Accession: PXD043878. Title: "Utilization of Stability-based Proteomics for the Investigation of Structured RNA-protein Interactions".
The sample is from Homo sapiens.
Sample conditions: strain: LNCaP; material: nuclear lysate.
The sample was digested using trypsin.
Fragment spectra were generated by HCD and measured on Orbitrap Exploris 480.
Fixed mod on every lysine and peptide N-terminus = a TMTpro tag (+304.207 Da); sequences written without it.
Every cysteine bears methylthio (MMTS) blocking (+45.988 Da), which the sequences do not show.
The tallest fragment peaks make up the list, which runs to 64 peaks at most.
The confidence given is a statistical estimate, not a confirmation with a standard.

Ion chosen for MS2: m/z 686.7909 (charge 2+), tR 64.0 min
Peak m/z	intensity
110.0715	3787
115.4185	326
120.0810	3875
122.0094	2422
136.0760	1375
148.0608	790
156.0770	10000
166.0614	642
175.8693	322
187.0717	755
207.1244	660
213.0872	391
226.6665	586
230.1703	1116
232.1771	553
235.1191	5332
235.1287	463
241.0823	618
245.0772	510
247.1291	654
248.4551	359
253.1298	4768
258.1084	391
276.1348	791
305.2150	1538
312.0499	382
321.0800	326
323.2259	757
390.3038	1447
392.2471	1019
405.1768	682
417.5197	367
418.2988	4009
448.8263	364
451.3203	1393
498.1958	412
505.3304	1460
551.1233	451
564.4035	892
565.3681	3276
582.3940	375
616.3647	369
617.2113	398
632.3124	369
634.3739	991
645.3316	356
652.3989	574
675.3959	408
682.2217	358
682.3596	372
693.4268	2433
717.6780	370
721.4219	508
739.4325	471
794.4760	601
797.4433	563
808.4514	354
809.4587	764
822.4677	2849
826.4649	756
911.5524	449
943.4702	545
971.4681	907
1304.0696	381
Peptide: LFQECCPH (0.99)
Theoretical neutral mass: 1371.5768 Da
Error: -7.0 ppm
Bond coverage: 7 of 7
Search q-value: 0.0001
Organism: Homo sapiens
Observed mass: 1371.567 Da
Cleavage: one end was not made by the enzyme
Fragment assignments: 110.0715 is immonium H; 120.0810 is immonium F; 156.0770 is y1; 235.1191 is y2-H2O; 253.1298 is y2; 258.1084 is int QE; 276.1348 is int FQ; 305.2150 is tag ion; 390.3038 is a1; 405.1768 is int FQE; 418.2988 is b1; 551.1233 is y4; 565.3681 is b2; 693.4268 is b3; 794.4760 is a4; 822.4677 is b4; 943.4702 is a5; 971.4681 is b5